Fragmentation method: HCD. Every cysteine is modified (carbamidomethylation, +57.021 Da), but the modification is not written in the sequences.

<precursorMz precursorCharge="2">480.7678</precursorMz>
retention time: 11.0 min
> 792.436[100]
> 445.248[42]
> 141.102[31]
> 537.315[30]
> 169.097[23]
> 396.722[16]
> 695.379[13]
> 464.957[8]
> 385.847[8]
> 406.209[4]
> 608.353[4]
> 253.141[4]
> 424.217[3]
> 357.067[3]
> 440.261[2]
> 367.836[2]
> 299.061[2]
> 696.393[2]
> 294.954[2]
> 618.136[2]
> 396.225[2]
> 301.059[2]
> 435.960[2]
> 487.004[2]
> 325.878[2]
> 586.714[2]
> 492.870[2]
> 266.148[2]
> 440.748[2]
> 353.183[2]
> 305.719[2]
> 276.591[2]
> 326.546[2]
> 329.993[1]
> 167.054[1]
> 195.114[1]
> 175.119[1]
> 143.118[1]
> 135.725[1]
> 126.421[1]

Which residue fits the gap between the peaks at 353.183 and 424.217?
The gap amounts to 71.034; the matching residue is alanine (A) at residue mass 71.037.

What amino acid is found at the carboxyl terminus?
Arginine, symbol R.

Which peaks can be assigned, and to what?
175.119 is y1 +R; 440.261 is y4 +PAP; 537.315 is y5 +P; 608.353 is y6 +A; 695.379 is y7 +S; 792.436 is y8 +P; 396.722 is y8 2+; 445.248 is y9 2+ +P; 169.097 is b2 +AP; 266.148 is b3 +P; 353.183 is b4 +S; 424.217 is b5 +A; 406.209 is b5-H2O; 141.102 is a2; 396.225 is a5; 195.114 is internal-PP

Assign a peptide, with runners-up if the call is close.
- APPSAPPAPR | 99%

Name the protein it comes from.
Junctional sarcoplasmic reticulum protein 1 (JSRP1, Q96MG2), residues 183 to 192.

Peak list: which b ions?
b2, b3, b4 and b5.

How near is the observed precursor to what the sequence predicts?
Taking 480.7667 as the calculated m/z, the error equals +2.3 ppm.